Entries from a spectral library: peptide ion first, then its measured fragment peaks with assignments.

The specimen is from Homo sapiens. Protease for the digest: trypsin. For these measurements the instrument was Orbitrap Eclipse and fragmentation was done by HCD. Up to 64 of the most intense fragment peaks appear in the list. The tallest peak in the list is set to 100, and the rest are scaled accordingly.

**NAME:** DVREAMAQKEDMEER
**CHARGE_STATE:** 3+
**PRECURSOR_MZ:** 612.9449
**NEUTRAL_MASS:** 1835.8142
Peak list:
114.412;19
129.103;38
133.573;15
136.921;17
151.204;25
151.213;58
151.223;24
151.244;39
151.255;47
157.624;20
167.988;19
170.721;18
183.700;17
192.127;20
194.449;20
240.136;26
247.254;23
304.166;23 [y2+]
328.658;24
344.166;22
456.610;24
538.072;20
564.250;34 [y4+]
574.605;36 [y14+++]
574.940;43 [y14+++ isotope]
607.630;23
679.277;68 [y5+]
702.321;35 [b6+]
745.387;28
773.365;72 [b7+]
808.319;100 [y6+]
873.416;30
901.425;66 [b8+]
936.406;46 [y7+]
1206.678;25
$$$$
Estimated confidence: secure